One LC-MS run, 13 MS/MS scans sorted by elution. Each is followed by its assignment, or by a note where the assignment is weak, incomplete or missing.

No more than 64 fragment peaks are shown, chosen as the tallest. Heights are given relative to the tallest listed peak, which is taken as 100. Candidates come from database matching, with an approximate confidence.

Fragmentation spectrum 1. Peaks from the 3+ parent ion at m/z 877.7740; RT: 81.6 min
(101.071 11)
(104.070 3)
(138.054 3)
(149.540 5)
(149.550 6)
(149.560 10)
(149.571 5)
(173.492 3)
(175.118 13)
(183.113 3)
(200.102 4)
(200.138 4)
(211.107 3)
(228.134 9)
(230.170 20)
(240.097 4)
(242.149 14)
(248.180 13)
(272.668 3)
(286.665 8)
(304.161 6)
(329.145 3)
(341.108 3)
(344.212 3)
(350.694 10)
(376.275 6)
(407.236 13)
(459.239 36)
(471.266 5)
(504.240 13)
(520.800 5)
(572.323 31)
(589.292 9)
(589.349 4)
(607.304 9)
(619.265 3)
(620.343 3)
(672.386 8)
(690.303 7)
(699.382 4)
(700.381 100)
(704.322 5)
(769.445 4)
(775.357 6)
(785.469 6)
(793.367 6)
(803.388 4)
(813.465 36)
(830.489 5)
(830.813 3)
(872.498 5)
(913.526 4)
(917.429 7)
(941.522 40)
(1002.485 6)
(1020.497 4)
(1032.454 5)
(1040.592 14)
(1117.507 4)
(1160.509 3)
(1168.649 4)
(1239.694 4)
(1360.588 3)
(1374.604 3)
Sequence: no confident match
Precursor neutral mass: 2630.300 Da

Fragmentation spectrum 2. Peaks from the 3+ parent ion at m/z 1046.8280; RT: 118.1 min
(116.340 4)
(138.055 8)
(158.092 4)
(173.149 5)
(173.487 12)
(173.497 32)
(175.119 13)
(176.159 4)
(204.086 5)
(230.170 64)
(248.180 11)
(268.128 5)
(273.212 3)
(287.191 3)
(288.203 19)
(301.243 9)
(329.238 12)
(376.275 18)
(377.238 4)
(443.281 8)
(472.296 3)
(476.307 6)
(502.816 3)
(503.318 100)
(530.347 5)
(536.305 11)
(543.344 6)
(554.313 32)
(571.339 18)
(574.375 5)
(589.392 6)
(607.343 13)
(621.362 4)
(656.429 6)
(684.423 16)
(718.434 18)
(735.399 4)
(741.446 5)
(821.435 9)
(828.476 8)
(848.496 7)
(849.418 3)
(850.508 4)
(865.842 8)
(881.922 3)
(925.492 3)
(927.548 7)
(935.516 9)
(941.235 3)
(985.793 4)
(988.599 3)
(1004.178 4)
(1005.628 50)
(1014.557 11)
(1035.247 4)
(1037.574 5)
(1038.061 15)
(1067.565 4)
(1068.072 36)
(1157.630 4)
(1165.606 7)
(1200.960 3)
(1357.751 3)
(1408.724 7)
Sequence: none found
Precursor neutral mass: 3137.462 Da
Some peaks fit a peptide that may have been co-isolated: [+229.1629]-VNQIGSVTESIQAC[+57.0215]K[+229.1629]/2 at m/z 1046.58, with y1 376.275, b2 443.281, y2 536.305, b3 571.339, y3 607.343, b4 684.423, y4 735.399, b5 741.446, b6 828.476, b7 927.548, y6 935.516, b9 1157.630, y8 1165.606, b11 1357.751, y11 1408.724

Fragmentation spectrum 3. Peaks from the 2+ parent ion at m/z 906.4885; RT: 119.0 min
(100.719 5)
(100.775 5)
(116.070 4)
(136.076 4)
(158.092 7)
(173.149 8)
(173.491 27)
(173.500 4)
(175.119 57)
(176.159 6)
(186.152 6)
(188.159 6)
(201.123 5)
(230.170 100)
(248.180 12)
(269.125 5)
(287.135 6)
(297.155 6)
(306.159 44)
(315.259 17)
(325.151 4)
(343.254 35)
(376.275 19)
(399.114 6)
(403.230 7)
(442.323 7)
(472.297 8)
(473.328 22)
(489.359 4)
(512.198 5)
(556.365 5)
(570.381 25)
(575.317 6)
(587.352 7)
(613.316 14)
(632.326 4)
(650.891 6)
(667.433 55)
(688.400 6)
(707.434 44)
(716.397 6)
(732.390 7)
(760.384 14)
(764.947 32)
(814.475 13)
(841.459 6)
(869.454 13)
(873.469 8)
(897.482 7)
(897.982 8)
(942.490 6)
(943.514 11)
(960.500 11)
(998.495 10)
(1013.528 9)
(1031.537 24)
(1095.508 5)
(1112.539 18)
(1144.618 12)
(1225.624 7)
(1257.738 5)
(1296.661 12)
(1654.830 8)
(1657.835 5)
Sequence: no reliable match
Precursor neutral mass: 1810.962 Da

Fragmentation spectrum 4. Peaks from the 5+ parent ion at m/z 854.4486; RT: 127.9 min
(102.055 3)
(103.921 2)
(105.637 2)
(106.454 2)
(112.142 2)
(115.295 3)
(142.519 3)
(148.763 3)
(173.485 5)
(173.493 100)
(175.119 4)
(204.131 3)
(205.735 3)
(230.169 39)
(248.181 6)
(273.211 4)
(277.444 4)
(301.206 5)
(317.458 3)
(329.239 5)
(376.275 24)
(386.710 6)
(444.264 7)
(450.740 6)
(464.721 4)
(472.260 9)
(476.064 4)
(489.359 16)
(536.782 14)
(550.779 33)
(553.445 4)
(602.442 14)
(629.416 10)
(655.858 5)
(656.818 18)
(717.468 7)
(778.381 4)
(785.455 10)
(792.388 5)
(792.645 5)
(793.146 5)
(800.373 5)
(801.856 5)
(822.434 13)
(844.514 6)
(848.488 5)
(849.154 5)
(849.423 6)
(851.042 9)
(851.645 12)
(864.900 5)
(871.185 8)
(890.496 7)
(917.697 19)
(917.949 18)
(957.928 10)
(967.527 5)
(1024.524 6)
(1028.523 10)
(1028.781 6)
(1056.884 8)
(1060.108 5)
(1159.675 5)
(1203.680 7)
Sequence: no peptide assigned
Precursor neutral mass: 4267.207 Da

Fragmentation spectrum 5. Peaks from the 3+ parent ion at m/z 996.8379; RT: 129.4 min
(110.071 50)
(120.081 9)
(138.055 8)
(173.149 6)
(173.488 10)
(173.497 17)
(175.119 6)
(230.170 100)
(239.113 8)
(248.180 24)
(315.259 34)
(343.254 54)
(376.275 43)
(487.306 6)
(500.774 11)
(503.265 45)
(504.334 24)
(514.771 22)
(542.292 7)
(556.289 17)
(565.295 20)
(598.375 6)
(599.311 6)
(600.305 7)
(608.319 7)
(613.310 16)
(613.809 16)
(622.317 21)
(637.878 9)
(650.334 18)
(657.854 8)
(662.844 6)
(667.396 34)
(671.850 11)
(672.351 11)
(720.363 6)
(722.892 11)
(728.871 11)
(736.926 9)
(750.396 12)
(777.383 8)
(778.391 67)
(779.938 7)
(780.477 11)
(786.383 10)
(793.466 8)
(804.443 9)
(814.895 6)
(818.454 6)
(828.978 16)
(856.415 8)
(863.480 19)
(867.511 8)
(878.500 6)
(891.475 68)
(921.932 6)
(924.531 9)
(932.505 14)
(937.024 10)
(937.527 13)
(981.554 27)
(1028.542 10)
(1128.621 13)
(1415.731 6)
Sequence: no reliable match
Precursor neutral mass: 2987.492 Da

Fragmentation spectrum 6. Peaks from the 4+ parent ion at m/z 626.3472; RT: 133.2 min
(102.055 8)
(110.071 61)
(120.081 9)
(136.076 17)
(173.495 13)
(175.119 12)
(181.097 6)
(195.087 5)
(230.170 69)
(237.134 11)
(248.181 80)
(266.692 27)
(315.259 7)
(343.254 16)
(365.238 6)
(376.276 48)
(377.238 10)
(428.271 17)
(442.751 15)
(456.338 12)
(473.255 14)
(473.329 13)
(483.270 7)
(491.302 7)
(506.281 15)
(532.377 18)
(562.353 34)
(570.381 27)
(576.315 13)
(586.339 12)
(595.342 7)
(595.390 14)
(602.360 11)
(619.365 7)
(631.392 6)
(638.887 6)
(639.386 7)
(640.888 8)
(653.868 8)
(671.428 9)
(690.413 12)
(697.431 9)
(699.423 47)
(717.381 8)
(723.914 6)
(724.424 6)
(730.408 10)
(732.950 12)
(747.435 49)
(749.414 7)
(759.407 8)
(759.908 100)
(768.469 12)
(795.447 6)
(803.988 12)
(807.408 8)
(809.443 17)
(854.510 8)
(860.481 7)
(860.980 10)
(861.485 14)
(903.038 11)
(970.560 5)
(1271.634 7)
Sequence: no confident match
Precursor neutral mass: 2501.360 Da

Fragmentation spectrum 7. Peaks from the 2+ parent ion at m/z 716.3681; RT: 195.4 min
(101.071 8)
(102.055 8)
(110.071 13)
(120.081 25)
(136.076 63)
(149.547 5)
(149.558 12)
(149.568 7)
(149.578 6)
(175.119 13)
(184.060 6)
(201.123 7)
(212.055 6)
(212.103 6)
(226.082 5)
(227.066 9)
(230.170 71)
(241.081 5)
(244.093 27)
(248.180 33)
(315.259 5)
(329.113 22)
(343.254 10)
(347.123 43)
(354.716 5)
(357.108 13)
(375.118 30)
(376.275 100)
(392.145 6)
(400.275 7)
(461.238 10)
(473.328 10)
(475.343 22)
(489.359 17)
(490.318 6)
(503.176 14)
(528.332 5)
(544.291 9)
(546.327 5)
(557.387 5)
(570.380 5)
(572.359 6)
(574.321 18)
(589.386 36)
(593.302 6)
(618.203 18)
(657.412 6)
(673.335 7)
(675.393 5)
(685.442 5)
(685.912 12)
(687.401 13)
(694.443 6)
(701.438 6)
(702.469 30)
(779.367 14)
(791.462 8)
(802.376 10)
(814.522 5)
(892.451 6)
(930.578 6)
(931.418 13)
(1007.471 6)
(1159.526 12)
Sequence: unidentified
Precursor neutral mass: 1430.722 Da

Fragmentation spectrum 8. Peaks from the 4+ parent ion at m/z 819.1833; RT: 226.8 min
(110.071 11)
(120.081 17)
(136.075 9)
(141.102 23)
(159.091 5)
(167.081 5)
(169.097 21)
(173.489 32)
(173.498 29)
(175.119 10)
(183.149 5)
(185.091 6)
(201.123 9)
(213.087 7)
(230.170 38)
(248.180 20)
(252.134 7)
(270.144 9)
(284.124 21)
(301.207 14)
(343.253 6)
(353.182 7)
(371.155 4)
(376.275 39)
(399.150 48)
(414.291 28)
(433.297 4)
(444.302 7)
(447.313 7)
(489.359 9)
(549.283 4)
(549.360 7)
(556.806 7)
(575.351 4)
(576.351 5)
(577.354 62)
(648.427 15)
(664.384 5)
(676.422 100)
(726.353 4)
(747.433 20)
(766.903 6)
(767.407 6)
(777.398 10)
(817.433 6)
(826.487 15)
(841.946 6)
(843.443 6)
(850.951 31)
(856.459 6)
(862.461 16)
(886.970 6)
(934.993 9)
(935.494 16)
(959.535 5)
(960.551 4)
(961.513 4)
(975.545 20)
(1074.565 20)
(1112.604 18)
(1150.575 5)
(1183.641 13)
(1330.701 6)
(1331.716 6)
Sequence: no peptide assigned
Precursor neutral mass: 3272.704 Da

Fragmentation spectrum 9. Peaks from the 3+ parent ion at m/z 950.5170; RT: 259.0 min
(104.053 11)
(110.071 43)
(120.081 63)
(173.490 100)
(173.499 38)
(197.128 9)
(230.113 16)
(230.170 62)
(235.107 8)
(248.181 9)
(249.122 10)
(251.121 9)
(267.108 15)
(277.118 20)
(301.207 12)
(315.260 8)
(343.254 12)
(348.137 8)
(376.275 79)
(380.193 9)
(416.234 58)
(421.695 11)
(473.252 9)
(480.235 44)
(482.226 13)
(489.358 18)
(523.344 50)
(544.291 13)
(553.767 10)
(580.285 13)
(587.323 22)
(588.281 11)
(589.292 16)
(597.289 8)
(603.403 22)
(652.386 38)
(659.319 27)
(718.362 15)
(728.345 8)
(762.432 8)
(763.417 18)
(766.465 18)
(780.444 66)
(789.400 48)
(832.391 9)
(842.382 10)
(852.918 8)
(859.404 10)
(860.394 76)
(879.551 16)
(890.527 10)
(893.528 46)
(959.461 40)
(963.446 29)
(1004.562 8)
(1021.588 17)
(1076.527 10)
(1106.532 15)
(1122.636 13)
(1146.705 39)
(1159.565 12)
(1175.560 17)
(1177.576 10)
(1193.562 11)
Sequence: unassigned
Precursor neutral mass: 2848.529 Da

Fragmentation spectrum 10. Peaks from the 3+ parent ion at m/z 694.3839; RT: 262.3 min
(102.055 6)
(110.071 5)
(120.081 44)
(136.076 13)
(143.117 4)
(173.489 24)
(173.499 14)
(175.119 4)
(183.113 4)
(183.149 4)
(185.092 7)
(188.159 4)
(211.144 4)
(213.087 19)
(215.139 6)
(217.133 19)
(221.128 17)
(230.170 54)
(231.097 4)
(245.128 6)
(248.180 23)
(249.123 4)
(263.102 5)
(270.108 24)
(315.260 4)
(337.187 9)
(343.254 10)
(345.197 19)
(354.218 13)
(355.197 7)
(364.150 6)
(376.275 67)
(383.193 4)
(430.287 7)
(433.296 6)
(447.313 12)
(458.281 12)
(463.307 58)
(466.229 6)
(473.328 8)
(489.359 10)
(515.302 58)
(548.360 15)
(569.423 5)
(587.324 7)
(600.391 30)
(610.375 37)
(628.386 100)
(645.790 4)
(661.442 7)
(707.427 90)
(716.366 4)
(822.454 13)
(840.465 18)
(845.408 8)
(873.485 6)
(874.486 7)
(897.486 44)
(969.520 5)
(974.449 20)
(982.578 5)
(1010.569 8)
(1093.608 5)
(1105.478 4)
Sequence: [+229.1629]-DLEEEVK[+229.1629]EQM[+15.9949]K[+229.1629]
Estimated confidence: 55%
Precursor neutral mass: 2080.130 Da
Fragment matches:
mz,ion
102.055,E immonium
230.170,intact tag
345.197,b1
376.275,y1
430.287,a2
458.281,b2
587.324,b3
716.366,b4
845.408,b5

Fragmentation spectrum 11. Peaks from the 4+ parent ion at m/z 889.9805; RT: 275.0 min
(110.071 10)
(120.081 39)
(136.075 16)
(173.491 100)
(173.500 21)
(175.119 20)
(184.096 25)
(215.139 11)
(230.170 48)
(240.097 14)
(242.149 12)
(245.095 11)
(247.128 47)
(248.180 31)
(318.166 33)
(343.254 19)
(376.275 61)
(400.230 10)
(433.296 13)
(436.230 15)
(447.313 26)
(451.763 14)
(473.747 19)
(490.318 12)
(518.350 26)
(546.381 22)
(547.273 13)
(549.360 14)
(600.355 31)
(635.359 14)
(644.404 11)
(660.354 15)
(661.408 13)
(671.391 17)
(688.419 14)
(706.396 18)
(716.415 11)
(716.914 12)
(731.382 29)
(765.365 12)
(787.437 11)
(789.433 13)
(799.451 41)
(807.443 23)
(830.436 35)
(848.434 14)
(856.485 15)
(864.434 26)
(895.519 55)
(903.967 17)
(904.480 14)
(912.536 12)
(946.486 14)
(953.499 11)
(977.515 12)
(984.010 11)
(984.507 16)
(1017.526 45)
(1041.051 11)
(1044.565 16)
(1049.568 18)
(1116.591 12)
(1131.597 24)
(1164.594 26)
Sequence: no confident match
Precursor neutral mass: 3555.893 Da
Some peaks fit a peptide that may have been co-isolated: [+229.1629]-ELQAQLQEQQVQVEMDMSK[+229.1629]PDLTAALR/4 at m/z 890.22, with y1 175.119, b3 600.355, y6 644.404, b4 671.391, b5 799.451, y8 856.485, b6 912.536

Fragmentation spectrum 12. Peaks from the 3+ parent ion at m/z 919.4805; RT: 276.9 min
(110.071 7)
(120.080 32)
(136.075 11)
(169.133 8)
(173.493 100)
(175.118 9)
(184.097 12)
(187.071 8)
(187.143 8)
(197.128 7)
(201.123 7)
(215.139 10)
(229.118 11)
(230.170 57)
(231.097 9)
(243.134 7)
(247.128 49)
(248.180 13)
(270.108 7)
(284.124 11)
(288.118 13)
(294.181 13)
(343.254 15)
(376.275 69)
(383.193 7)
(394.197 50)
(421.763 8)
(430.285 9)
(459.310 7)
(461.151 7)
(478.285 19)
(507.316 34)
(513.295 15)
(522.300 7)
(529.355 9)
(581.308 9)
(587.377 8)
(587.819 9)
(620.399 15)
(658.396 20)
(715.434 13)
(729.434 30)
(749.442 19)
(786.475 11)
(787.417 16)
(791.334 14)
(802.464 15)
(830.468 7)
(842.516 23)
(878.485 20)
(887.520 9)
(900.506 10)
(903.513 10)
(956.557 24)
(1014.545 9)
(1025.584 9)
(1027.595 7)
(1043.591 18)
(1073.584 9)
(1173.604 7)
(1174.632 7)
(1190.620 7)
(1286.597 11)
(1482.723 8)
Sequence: [+229.1629]-TFPPDLNFLPVPGEVLPEEC[+57.0215]TR
Estimated confidence: 80%
Precursor neutral mass: 2755.420 Da
Fragment matches:
mz,ion
120.080,F immonium
175.118,y1
230.170,intact tag
478.285,b2
787.417,b5
791.334,y6
900.506,b6
1014.545,b7
1286.597,y11
1482.723,y13

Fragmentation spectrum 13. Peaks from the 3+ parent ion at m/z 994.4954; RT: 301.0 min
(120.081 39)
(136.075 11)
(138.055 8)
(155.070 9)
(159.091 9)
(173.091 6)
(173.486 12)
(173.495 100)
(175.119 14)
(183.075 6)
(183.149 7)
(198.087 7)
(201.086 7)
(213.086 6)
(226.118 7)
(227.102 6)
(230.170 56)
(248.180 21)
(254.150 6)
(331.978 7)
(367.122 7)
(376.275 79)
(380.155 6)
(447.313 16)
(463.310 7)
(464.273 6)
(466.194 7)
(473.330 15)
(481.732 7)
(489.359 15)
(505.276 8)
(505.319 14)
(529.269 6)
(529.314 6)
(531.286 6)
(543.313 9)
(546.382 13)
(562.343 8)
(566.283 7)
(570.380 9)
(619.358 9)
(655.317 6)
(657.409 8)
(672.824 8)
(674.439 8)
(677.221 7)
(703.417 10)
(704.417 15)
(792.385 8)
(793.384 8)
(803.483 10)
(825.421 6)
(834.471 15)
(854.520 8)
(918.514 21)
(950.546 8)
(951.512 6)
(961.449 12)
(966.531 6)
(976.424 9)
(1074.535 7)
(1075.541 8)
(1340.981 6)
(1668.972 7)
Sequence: none found
Precursor neutral mass: 2980.464 Da

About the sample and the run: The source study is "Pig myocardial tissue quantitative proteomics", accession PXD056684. Sample origin: Sus scrofa domesticus. Sample details: strain: Large White; material: myocardial tissue. Proteolysis: trypsin. Tandem mass spectra were obtained on Orbitrap Fusion by means of HCD fragmentation.